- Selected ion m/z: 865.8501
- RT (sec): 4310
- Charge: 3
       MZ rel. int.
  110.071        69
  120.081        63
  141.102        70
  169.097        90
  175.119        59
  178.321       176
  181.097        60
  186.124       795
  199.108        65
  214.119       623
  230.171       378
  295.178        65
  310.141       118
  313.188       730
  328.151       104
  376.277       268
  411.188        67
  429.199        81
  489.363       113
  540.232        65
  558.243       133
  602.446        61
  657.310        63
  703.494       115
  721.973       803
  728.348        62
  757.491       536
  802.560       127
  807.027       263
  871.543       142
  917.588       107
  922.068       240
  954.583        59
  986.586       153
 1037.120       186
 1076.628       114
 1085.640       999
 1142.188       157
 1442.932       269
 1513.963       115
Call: NVVLPTETEVAPAK(tmt)DVTLLK(tmt) (99%)
PTMs: a TMT 6/10/11-plex tag on K14 and a TMT 6/10/11-plex tag on K20 | Theoretical neutral mass: 2594.5300 Da | Matched intensity: 93% | Protein match: Microtubule-associated protein 4 (MAP4, P27816) | Position in protein: 333-352 | Species: Homo sapiens | Measured neutral mass: 2594.528 Da | Order not fixed by the main ion series: N1-V2, P12-K14
Fragment matches: 141.102 internal AP-CO | 169.097 internal AP | 181.097 internal PT-H2O | 186.124 a2 | 199.108 internal PT | 214.119 b2 | 230.171 tag ion | 295.178 b3-H2O | 310.141 internal PTE-H2O | 313.188 b3 | 328.151 internal PTE | 376.277 y1 | 429.199 internal PTET | 489.363 y2 | 558.243 internal PTETE | 602.446 y3 | 657.310 internal PTETEV | 703.494 y4 | 721.973 y9++ | 757.491 y10++ | 802.560 y5 | 807.027 y11++ | 871.543 y12++ | 917.588 y6 | 922.068 y13++ | 986.586 y14++ | 1037.120 y15++ | 1076.628 y16-H2O++ | 1085.640 y16++ | 1142.188 y17++ | 1442.932 y9 | 1513.963 y10

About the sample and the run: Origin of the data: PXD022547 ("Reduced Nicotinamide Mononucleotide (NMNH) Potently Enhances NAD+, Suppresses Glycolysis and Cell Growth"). The sample under study is from Homo sapiens. The sample: material: cultured cells. The peptides result from digestion with trypsin. For these measurements the instrument was Orbitrap Fusion Lumos and fragmentation was done by HCD.